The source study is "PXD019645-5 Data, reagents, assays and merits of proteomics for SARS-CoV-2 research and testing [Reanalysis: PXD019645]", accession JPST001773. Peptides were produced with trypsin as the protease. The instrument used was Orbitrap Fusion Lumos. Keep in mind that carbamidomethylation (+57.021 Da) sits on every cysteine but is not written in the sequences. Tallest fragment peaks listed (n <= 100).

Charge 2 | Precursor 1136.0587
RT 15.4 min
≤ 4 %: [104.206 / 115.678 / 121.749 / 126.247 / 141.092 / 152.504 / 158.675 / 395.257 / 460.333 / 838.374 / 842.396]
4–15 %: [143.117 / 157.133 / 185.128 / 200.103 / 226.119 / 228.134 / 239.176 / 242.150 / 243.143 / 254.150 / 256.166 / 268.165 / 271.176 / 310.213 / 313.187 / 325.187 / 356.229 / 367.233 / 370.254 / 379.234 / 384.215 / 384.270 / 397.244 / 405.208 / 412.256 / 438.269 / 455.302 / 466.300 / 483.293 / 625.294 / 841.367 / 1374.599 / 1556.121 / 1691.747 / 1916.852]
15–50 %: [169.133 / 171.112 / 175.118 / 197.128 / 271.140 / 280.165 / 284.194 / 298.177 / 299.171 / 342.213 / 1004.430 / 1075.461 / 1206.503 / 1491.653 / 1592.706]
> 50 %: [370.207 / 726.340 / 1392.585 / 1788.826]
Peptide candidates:
  VAIAGAPVTVWMAYDTGYTER	0.99
Chemical formula: C103H155N25O31S; Monoisotopic mass: 2270.1042 Da; Error: -0.6 ppm; Share of listed intensity explained: 69%; Bond coverage: 17 of 20; Neutral mass: 2270.103 Da
Fragment matches:
143.117: a2
157.133: internal AI-CO
169.133: internal PV-CO
171.112: b2
175.118: y1
185.128: internal AI
197.128: internal PV
200.103: internal AGA
226.119: internal GAP
242.150: internal IAG
256.166: internal AIA
268.165: internal APV
280.165: internal PVT-H2O
284.194: b3
298.177: internal PVT
313.187: internal AIAG
325.187: internal GAPV
397.244: internal PVTV
405.208: y3
412.256: b5
483.293: b6
625.294: y5
726.340: y6
841.367: y7
1004.430: y8
1075.461: y9
1206.503: y10
1392.585: y11
1491.653: y12
1592.706: y13
1691.747: y14
1788.826: y15
1916.852: y17